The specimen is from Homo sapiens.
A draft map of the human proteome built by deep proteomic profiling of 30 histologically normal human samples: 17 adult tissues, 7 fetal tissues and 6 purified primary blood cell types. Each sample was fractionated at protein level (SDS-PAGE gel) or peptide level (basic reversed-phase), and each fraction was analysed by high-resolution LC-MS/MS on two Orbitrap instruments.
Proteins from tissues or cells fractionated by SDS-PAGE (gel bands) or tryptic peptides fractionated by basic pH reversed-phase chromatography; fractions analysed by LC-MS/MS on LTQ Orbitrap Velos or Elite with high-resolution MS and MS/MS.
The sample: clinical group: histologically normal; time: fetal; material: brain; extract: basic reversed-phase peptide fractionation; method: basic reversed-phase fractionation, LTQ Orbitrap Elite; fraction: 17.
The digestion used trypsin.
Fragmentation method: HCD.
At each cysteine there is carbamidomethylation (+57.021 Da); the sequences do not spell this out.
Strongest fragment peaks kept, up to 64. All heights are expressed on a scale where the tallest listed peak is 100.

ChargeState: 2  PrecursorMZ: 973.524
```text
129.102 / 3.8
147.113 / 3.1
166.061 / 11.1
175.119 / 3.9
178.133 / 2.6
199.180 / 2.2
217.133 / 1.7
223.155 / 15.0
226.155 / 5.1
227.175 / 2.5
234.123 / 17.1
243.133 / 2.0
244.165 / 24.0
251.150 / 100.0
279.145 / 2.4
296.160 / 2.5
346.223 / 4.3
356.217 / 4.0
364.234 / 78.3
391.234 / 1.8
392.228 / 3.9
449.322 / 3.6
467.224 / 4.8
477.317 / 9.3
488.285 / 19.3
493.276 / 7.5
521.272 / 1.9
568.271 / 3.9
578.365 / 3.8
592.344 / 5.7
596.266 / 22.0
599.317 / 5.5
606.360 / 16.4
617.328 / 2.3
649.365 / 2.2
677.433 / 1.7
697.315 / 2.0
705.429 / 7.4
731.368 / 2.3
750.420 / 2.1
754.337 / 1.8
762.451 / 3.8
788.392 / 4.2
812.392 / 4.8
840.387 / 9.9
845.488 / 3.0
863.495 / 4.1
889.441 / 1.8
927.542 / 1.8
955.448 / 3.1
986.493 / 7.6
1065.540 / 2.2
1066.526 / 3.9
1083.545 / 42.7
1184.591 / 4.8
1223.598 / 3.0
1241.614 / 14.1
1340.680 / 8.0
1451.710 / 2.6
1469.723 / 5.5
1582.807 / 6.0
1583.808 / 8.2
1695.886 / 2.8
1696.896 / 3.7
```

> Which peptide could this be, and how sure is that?
LHIIEVGTPPTGNQ(+0.98)PFPK 90%; or LHIIEVGTPPTGN(+0.98)QPFPK 5%
The site of the modification is ambiguous.

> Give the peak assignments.
m/z 147.113: y1
m/z 244.165: y2
m/z 391.234: y3
m/z 488.285: y4
m/z 617.328: y5
m/z 731.368: y6
m/z 788.392: y7
m/z 889.441: y8
m/z 986.493: y9
m/z 1083.545: y10
m/z 1184.591: y11
m/z 1241.614: y12
m/z 1340.680: y13
m/z 1469.723: y14
m/z 1582.807: y15
m/z 1695.886: y16
m/z 251.150: b2
m/z 364.234: b3
m/z 477.317: b4
m/z 606.360: b5
m/z 705.429: b6
m/z 762.451: b7
m/z 863.495: b8
m/z 129.102: y1-H2O
m/z 226.155: y2-H2O
m/z 1065.540: y10-H2O
m/z 1066.526: y10-NH3
m/z 1223.598: y12-H2O
m/z 1451.710: y14-H2O
m/z 346.223: b3-H2O
m/z 845.488: b8-H2O
m/z 223.155: a2
m/z 449.322: a4
m/z 578.365: a5
m/z 677.433: a6
m/z 199.180: internal II-CO
m/z 227.175: internal II
m/z 243.133: internal IE
m/z 296.160: internal TPP
m/z 356.217: internal IIE
m/z 467.224: internal PPTGN
m/z 493.276: internal HIIE
m/z 596.266: internal PPTGNQ(+0.98)
m/z 1583.808: y15 isotope
m/z 1696.896: y16 isotope

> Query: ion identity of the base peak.
The m/z 251.150 peak is b2, meaning the first 2 residues (LH), charge 1+.

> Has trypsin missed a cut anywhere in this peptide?
None present.